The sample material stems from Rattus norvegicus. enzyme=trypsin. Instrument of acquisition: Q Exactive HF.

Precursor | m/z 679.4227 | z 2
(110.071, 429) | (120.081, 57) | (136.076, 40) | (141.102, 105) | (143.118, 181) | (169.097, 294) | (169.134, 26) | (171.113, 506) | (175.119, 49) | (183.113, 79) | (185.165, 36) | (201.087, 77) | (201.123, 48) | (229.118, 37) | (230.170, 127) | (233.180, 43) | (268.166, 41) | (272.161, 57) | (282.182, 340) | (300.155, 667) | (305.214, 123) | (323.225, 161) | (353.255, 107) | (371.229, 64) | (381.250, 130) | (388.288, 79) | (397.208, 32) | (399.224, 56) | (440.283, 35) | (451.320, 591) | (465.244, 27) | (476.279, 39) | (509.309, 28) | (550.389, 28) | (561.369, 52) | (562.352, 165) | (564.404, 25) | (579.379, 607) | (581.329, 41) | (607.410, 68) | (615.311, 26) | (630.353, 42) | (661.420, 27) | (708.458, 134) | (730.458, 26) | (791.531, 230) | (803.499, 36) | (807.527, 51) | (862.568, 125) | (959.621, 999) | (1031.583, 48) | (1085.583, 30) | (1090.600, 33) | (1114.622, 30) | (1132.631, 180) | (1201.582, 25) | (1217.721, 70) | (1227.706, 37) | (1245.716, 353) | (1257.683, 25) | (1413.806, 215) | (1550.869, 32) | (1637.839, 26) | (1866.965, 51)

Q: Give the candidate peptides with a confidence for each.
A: VAEVPALVQK(tmtpro) (near certain, 99%)

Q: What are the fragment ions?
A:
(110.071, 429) unassigned | (120.081, 57) unassigned | (136.076, 40) unassigned | (141.102, 105) internal PA-CO | (143.118, 181) a2 | (169.097, 294) internal PA | (169.134, 26) unassigned | (171.113, 506) b2 | (175.119, 49) unassigned | (183.113, 79) unassigned | (185.165, 36) unassigned | (201.087, 77) internal AE | (201.123, 48) internal EV-CO | (229.118, 37) internal EV | (230.170, 127) unassigned | (233.180, 43) unassigned | (268.166, 41) internal VPA | (272.161, 57) a3 | (282.182, 340) internal PAL | (300.155, 667) b3 | (305.214, 123) cleaved tag | (323.225, 161) unassigned | (353.255, 107) unassigned | (371.229, 64) a4 | (381.250, 130) internal VPAL | (388.288, 79) unassigned | (397.208, 32) internal AEVP | (399.224, 56) b4 | (440.283, 35) unassigned | (451.320, 591) y1 | (465.244, 27) unassigned | (476.279, 39) unassigned | (509.309, 28) internal PALVQ | (550.389, 28) unassigned | (561.369, 52) y2-H2O | (562.352, 165) y2-NH3 | (564.404, 25) unassigned | (579.379, 607) y2 | (581.329, 41) unassigned | (607.410, 68) unassigned | (615.311, 26) unassigned | (630.353, 42) unassigned | (661.420, 27) y3-NH3 | (708.458, 134) unassigned | (730.458, 26) unassigned | (791.531, 230) y4 | (803.499, 36) unassigned | (807.527, 51) unassigned | (862.568, 125) y5 | (959.621, 999) y6 | (1031.583, 48) unassigned | (1085.583, 30) unassigned | (1090.600, 33) unassigned | (1114.622, 30) unassigned | (1132.631, 180) unassigned | (1201.582, 25) unassigned | (1217.721, 70) unassigned | (1227.706, 37) unassigned | (1245.716, 353) unassigned | (1257.683, 25) unassigned | (1413.806, 215) unassigned | (1550.869, 32) unassigned | (1637.839, 26) unassigned | (1866.965, 51) unassigned

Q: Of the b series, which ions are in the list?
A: b2, b3 and b4.

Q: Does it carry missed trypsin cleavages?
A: It has none.